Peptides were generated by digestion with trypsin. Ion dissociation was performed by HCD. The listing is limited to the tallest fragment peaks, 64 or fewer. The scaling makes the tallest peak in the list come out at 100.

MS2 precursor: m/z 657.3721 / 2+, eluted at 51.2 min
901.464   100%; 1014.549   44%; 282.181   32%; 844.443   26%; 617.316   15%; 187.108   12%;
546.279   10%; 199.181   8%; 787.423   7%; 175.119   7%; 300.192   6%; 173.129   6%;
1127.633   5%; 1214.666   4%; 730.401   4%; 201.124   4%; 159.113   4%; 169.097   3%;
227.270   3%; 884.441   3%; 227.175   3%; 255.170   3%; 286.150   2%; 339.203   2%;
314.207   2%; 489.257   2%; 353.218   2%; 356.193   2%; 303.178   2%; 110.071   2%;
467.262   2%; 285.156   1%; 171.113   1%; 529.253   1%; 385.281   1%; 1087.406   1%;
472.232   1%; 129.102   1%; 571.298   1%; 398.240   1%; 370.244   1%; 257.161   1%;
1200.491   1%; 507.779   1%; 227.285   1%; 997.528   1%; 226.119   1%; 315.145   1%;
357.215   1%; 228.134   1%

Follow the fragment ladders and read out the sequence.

Precursor record: m/z 657.3721 | charge 2+ | neutral mass 1312.730 Da.

Beginning at water plus a proton (19.018), read the y ions from the C-terminus:
y1 175.119: +156.101 = R
y2 303.178: +128.059 = Q
y3 489.257: +186.079 = W
y4 546.279: +57.022 = G
y5 617.316: +71.037 = A
y6 730.401: +113.085 = L/I
y7 787.423: +57.022 = G
y8 844.443: +57.020 = G
y9 901.464: +57.021 = G
y10 1014.549: +113.085 = L/I
y11 1127.633: +113.084 = L/I
y12 1214.666: +87.033 = S
From the end of the y ladder to the whole peptide (MH+): 99.07 = V

b series, read from the N-terminus, beginning at a proton (1.007):
b2 187.108: +186.101 = possibly S + V
b3 300.192: +113.084 = L/I

The assignment is VSILGGGLAGWQR, and calculation gives its mass as 1312.725 Da. The ladders do not distinguish L from I.

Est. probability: 99%
Peak assignments: a2 (159.113), b2-H2O (169.097), int(LG) (171.113), int(SI-CO) (173.129), y1 (175.119), b2 (187.108), int(IL-CO) (199.181), int(SI) (201.124), int(IL) (227.175), int(LGG) (228.134), b3-H2O (282.181), int(LGGG) (285.156), y2-NH3 (286.150), b3 (300.192), y2 (303.178), int(SIL) (314.207), int(WQ) (315.145), y3-NH3 (472.232), y3 (489.257), y10++ (507.779), y4-NH3 (529.253), y4 (546.279), y5 (617.316), y6 (730.401), y7 (787.423), y8 (844.443), y9-NH3 (884.441), y9 (901.464), y10-NH3 (997.528), y10 (1014.549), y11 (1127.633), y12 (1214.666)